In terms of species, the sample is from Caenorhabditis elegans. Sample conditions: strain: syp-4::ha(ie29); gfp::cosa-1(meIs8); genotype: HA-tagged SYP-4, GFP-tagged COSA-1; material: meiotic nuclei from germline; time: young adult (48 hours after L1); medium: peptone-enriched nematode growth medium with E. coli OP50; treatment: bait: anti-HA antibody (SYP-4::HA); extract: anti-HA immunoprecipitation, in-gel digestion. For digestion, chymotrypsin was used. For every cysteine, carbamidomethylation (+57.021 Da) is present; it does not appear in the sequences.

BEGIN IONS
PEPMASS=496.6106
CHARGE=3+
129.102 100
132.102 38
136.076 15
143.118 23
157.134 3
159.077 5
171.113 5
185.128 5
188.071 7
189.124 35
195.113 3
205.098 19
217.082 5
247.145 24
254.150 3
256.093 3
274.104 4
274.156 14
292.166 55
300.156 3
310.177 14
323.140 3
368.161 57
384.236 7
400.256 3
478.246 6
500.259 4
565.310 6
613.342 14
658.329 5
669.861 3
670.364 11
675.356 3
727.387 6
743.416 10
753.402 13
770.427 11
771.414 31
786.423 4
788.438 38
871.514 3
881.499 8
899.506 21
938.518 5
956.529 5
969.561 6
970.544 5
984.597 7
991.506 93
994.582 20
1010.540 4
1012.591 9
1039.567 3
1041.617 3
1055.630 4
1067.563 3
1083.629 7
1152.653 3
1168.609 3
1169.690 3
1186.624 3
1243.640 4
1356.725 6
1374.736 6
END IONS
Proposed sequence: INRTQGTKIASEGL
Posterior probability: 99%
Formula: C62H110N20O22
Monoisotopic mass: 1486.8104 Da
Matched intensity: 33%
Bonds covered: 10 of 13
Protein match: Small ribosomal subunit protein eS1 (rps-3A, P48154)
Residues: 47-60
Species: Caenorhabditis elegans
Fragment matches: y1 at 132.102, y2-H2O at 171.113, y2 at 189.124, internal-SEG-H2O at 256.093, internal-SEG at 274.104, y3-H2O at 300.156, b3 at 384.236, internal-GTKI at 400.256, internal-NRTQ at 500.259, b5 at 613.342, b13-H2O²⁺ at 669.861, b6 at 670.364, a7 at 743.416, b7-H2O at 753.402, b7 at 771.414, a8 at 871.514, b8-H2O at 881.499, b8 at 899.506, a9 at 984.597, b9-H2O at 994.582, b9 at 1012.591, a10 at 1055.630, b10 at 1083.629, b11-H2O at 1152.653, b13 at 1356.725, y13 at 1374.736